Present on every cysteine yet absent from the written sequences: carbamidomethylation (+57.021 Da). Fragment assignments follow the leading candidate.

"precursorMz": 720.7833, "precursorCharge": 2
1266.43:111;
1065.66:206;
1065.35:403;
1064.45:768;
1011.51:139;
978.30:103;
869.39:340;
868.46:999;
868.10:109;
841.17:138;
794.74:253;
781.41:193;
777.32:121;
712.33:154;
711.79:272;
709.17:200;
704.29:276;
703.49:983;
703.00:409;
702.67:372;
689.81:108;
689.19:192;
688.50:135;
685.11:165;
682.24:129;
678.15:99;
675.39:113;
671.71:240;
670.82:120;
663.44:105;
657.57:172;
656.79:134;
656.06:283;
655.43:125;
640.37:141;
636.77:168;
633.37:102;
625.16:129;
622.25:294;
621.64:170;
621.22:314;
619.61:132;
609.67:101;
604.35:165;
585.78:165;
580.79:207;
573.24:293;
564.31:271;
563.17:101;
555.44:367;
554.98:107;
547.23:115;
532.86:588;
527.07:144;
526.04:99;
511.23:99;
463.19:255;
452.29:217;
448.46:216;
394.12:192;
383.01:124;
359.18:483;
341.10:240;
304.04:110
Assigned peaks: 463.19 y4, 564.31 y5 +T, 621.22 y6 +G, 781.41 y7 +C, 868.46 y8 +S, 1064.45 y10 +PV, 532.86 y10^2+, 573.24 b5, 978.30 b9, 1266.43 b12 +CGA, 547.23 y5-17, 359.18 b3-18, 711.79 precursor-18^2+, 869.39 y8 13C, 1065.35 y10 13C
ID: ESCPVSCGTCGAR
Confidence: very high
PTMs: only the fixed ones
Formula: C53H89N19O22S3
Monoisotopic mass: 1439.5592 Da
Mass error: -4.9 ppm
Share of listed intensity explained: 37%
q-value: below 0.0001
Taxon: Prymnesium parvum
Order not fixed by the main ion series: E1-C3, P4-V5, C10-A12

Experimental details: The origin of the sample is Prymnesium parvum. Recorded for this sample: strain: 12B1; material: lyophilized cell pellet; extract: tryptic peptides (urea/SDS lysate). For digestion, trypsin was used. Recorded with CID fragmentation (instrument: Orbitrap Fusion). Fragment tolerance: 0.5 m/z.